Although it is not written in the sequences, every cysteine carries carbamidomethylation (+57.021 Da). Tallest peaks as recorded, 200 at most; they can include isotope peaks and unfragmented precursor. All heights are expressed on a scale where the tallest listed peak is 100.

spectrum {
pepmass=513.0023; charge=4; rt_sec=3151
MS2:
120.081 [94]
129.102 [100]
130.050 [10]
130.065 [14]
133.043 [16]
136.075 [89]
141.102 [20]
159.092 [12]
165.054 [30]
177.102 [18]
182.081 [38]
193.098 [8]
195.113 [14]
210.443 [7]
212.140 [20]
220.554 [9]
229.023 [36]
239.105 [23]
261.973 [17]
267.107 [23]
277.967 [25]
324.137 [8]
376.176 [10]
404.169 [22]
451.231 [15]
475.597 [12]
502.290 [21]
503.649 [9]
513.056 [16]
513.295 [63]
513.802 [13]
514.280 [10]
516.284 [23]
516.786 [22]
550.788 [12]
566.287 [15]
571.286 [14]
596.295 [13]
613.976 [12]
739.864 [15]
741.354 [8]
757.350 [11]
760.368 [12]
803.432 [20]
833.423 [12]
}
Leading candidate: KTAENFRALCTGEKGFGY - 0.90
Mods: only the fixed ones | Mass error: +0.7 ppm | Matched intensity: 37% | Backbone bonds with an ion: 6 of 17 | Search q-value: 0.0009 | From protein: Peptidyl-prolyl cis-trans isomerase F, mitochondrial (PPIF, P30405) | Protein positions: 73-90 | Precursor neutral mass: 2047.980 Da | Residues the ladder does not order: K1-L9, G12-E13, K14-F16
Labelled peaks: imm. F at 120.081 | imm. Y at 136.075 | y(1) at 182.081 | b(9)^2 at 516.284 | y(2) at 239.105 | b(9)^2 13C at 516.786 | b(2)-H2O at 212.140 | imm. C(cam) at 133.043 | b(8)-NH3^2 at 451.231 | y(5) at 571.286 | b(10)^2 at 596.295 | y(7) at 757.350

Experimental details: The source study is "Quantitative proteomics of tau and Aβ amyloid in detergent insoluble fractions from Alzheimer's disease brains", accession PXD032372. Sample source (organism): Homo sapiens. Conditions of this sample: material: frontal cortex; clinical group: Alzheimer's disease. Protein digestion was performed with Lys-N. The spectra come from Orbitrap Eclipse, and fragmentation was by HCD.